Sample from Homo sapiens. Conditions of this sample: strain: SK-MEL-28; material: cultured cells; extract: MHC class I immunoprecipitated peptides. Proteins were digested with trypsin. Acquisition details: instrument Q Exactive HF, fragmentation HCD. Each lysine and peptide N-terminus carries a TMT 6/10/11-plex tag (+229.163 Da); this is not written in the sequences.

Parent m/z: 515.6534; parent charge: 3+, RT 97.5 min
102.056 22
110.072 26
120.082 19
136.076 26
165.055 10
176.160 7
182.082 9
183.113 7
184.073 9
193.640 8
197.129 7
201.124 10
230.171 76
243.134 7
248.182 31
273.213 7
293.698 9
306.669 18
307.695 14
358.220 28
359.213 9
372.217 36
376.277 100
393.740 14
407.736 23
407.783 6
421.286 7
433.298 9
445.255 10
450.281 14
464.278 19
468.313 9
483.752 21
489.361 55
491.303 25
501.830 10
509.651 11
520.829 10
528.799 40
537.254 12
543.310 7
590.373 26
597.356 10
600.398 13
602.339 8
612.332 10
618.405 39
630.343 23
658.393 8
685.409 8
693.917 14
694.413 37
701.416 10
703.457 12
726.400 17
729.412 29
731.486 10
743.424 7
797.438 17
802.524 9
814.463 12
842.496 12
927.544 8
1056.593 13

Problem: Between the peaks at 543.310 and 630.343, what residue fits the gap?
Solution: Peak-to-peak difference 87.033; matches serine (S), residue mass 87.032.

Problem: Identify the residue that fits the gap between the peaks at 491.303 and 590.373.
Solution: Gap: 99.070 | Match: valine (V) | Residue mass: 99.068

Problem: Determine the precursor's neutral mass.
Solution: Taking the proton mass 1.00728 off the m/z and then multiplying by 3 gives 1543.938 Da.

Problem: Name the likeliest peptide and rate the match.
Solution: AQNSVIIVDK, confident

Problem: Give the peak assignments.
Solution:
| m/z | ion |
|---|---|
| 230.17 | cleaved tag |
| 273.21 | a1 |
| 376.28 | y1 |
| 491.30 | y2 |
| 501.83 | y7++ |
| 509.65 | precursor-H2O+++ |
| 543.31 | b3 |
| 590.37 | y3 |
| 612.33 | b4-H2O |
| 630.34 | b4 |
| 701.42 | a5 |
| 703.46 | y4 |
| 729.41 | b5 |
| 842.50 | b6 |
Probable second peptide in the scan: RVEEAILEK, charge 3, m/z 515.65; its peaks: y3 618.41, y4 731.49, b4 743.42, y5 802.52, b5 814.46, b6 927.54